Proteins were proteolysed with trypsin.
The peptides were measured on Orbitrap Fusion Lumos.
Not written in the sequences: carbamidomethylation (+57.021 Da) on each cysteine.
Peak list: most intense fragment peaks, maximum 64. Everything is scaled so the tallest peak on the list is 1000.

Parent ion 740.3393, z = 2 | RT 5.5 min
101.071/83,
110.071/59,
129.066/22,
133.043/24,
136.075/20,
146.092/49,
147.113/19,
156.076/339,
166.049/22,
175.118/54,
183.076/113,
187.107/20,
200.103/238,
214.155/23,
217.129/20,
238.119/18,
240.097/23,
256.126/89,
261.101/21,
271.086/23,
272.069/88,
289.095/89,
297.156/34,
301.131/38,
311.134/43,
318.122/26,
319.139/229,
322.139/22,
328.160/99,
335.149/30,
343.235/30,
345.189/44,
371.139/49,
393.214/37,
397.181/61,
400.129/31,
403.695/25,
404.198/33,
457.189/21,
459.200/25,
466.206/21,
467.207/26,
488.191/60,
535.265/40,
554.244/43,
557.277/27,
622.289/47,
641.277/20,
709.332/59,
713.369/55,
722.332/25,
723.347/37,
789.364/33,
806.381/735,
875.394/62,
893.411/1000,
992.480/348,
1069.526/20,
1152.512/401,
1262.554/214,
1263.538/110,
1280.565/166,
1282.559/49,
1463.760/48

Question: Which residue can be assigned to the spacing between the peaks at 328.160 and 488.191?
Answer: The observed gap, 160.031, agrees with the residue mass of cysteine (C) with carbamidomethylation, 160.031.

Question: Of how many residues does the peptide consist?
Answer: A total of 13 residues.

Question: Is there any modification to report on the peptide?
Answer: No modifications to list.

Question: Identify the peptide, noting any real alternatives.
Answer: AQQCVSPSSSLCR (0.99)

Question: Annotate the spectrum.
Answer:
* 175.118 = y_1
* 335.149 = y_2
* 535.265 = y_4
* 709.332 = y_6
* 806.381 = y_7
* 403.695 = y_7++
* 893.411 = y_8
* 992.480 = y_9
* 1152.512 = y_10
* 1280.565 = y_11
* 200.103 = b_2
* 328.160 = b_3
* 488.191 = b_4
* 318.122 = y_2-NH3
* 875.394 = y_8-H2O
* 1262.554 = y_11-H2O
* 1263.538 = y_11-NH3
* 183.076 = b_2-NH3
* 311.134 = b_3-NH3
* 187.107 = int VS
* 261.101 = int QC-CO
* 289.095 = int QC
* 101.071 = Imm-Q
* 133.043 = Imm-C(cam)